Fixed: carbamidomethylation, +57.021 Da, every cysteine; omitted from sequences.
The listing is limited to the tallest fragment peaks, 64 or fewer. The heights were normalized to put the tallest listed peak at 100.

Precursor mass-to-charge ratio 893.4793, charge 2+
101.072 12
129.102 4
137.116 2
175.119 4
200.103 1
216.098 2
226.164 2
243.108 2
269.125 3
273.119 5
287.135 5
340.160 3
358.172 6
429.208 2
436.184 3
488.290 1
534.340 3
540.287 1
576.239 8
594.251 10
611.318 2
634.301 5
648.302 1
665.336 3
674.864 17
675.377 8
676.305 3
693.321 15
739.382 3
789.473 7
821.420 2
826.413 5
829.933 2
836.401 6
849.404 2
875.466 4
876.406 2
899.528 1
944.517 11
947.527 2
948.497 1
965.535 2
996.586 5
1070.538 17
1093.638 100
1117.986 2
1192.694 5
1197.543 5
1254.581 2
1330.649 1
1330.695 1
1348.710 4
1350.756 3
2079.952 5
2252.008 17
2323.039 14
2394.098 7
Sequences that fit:
1. SGQYSAVPPPQAVQTKK (90%)
Modified residues: none
Formula: C79H128N22O25
Calculated monoisotopic mass: 1784.9421 Da
Matched intensity: 47%
Backbone bonds with an ion: 6 of 16
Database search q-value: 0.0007
Species: Gallus gallus
Stretches of unproven order: S1-Q3, S5-A6, P10-K17
Assigned peaks:
y8: 899.528
y9 +P: 996.586
y10 +P: 1093.638
y11 +V: 1192.694
y13 +SA: 1350.756
b3 +SGQ: 273.119
b4 +Y: 436.184
b6 +SA: 594.251
b7 +V: 693.321
y1-H2O: 129.102
b6-H2O: 576.239
b7-NH3: 676.305
QA internal: 200.103
immonium Q: 101.072

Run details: The sample derives from Gallus gallus. Protease used: trypsin. The mass spectrometer used for acquisition was LTQ Orbitrap Velos.